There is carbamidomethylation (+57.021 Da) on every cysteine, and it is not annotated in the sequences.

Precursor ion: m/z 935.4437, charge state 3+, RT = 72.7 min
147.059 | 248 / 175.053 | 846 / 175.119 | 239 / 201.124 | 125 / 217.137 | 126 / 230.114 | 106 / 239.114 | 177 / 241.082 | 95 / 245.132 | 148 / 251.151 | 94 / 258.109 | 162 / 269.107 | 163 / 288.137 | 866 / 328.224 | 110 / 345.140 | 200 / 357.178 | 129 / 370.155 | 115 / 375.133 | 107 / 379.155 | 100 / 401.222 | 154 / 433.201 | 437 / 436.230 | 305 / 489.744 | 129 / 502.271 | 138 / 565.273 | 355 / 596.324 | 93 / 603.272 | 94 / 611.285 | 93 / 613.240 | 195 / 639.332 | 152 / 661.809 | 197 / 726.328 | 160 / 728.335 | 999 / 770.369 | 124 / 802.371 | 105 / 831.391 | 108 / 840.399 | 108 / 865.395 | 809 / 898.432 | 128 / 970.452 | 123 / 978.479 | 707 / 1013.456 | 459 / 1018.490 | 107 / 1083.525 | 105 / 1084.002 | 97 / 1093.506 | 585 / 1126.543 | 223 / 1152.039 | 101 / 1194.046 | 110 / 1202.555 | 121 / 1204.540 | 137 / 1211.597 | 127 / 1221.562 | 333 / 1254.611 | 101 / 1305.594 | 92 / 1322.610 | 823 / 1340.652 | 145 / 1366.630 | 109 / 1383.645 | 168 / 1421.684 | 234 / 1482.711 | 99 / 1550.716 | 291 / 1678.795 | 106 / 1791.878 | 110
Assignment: [Carbamyl]-MLITHMQDLQEVTQDLHYENFR
Assignment confidence: very strong
Calculated monoisotopic mass: 2803.3058 Da
Precursor error: +1.2 ppm
Explained intensity: 87%
Bonds covered: 20 of 21
From protein: Septin-2 (SEPTIN2, Q15019)
Species: Homo sapiens
Stretches of unproven order: N20-F21
Identified fragments:
175.119	y1 +R
436.230	y3 +NF
565.273	y4 +E
728.335	y5 +Y
865.395	y6 +H
433.201	y6²⁺
978.479	y7 +L
489.744	y7²⁺
1093.506	y8 +D
1221.562	y9 +Q
611.285	y9²⁺
1322.610	y10 +T
661.809	y10²⁺
1421.684	y11 +V
1550.716	y12 +E
1678.795	y13 +Q
1791.878	y14 +L
1152.039	y18²⁺
1202.555	y19²⁺ +T
175.053	b1 +[Carbamyl]-M
288.137	b2 +L
401.222	b3 +I
502.271	b4 +T
639.332	b5 +H
770.369	b6 +M
898.432	b7 +Q
1013.456	b8 +D
1126.543	b9 +L
1254.611	b10 +Q
1383.645	b11 +E
1482.711	b12 +V
1204.540	y9-NH3
1305.594	y10-NH3
831.391	y13-NH3²⁺
1194.046	y19-NH3²⁺
1366.630	b11-NH3
147.059	a1
201.124	internal-VT
230.114	internal-TQ
239.114	internal-TH
251.151	internal-LH
258.109	internal-QE
269.107	internal-HM
328.224	internal-LIT
345.140	internal-TQD
357.178	internal-QDL
370.155	internal-THM
375.133	internal-MQD

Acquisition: The analysed material came from Homo sapiens. The sample: clinical group: histologically normal; time: adult; material: CD4+ T cells; extract: basic reversed-phase peptide fractionation; method: basic reversed-phase fractionation, LTQ Orbitrap Elite; fraction: 19. Ion dissociation was performed by HCD.